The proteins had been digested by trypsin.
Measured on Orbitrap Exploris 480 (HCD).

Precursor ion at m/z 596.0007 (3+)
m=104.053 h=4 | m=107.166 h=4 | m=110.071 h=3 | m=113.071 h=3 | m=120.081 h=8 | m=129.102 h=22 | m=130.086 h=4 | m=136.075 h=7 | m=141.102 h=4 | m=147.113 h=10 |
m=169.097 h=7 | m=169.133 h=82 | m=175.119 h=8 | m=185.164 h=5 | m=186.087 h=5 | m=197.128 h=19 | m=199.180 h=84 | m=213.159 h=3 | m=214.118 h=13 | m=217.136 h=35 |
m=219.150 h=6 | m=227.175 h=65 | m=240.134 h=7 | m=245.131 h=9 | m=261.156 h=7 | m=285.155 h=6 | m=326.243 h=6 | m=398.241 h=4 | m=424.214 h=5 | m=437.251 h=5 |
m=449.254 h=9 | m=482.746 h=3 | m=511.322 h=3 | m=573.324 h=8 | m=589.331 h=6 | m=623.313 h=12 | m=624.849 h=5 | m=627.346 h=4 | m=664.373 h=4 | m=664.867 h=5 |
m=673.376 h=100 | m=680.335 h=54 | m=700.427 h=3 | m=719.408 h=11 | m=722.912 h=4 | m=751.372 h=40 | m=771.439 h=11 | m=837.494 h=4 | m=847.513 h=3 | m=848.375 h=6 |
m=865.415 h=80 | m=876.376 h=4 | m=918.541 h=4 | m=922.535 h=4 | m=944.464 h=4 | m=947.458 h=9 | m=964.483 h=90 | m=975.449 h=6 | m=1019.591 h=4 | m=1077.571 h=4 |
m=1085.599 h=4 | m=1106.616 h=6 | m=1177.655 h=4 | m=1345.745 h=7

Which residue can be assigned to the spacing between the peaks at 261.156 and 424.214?
Gap: 163.058 | Match: tyrosine (Y) | Residue mass: 163.063

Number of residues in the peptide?
The peptide has 17 residues.

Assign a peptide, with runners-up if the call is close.
#1 LMPVPAASTAKPVVYNK 99%

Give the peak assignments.
673.376: y_13 2+
217.136: a_2
129.102: y_1-H2O
719.408: y_6
771.439: y_15 2+
147.113: y_1
245.131: b_2
240.134: internal-PAA
261.156: y_2
1345.745: y_13
136.075: Y immonium
1106.616: y_10
589.331: y_11 2+
664.867: y_13-NH3 2+
424.214: y_3
624.849: y_12 2+
918.541: y_8
130.086: y_1-NH3
664.373: y_13-H2O 2+
104.053: M immonium
722.912: y_14 2+
1177.655: y_11
398.241: internal-TAKP
1019.591: y_9
Likely interfering peptide: LIVNAGGEYVR [z=2] - y_1 175.119, b_2 227.175, b_3 326.243, y_3 437.251, b_5 511.322, y_5 623.313, y_6 680.335, y_7 751.372, y_8 865.415, y_9 964.483, y_10 1077.571